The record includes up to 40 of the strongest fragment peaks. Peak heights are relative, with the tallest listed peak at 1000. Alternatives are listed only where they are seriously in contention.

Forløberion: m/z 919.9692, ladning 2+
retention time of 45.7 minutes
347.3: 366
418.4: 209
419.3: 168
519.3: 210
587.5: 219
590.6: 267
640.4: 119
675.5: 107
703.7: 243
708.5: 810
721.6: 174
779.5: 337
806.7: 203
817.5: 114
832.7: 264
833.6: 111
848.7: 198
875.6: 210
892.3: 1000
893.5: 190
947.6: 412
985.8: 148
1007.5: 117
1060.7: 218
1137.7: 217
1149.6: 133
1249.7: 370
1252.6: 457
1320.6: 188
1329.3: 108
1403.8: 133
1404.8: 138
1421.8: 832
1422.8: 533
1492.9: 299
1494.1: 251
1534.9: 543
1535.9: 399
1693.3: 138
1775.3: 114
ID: [iTRAQ8plex]-ITALEDISTEDGDR, secure, 99%
Modified residues: an iTRAQ 8-plex tag on the N-terminus
Chemical formula: C69[13C]7H127N20[15N]O31
Monoisotopic mass: 1837.9212 Da
Mass error: +1.4 ppm
Explained intensity: 62%
Bonds covered: 8 of 13
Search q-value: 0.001
Protein: Centromere/kinetochore protein zw10 homolog (Zw10, Q4V8C2)
Position in protein: 666-679
Precursor neutral mass: 1837.924 Da
Matched peaks:
347.3: y3
418.4: b1
519.3: b2
590.6: b3
675.5: y6-NH3 or a4
703.7: b4
779.5: y7
832.7: b5
833.6: b5+i
875.6: y8-NH3
892.3: y8
893.5: y8+i
947.6: b6
1007.5: y9
1060.7: b7
1249.7: y11
1320.6: y12
1403.8: y13-H2O
1404.8: y13-NH3
1421.8: y13
1422.8: y13+i
1492.9: b11
1494.1: b11+i

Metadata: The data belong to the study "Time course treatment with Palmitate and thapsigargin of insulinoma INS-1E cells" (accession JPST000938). Sample from Rattus rattus. Sample conditions: material: INS-1E insulinoma cells; strain: INS-1E. enzyme=trypsin. Peptides were fragmented with CID and the spectra were recorded on LTQ Orbitrap Velos. Fragment m/z values are accurate only to about 0.5.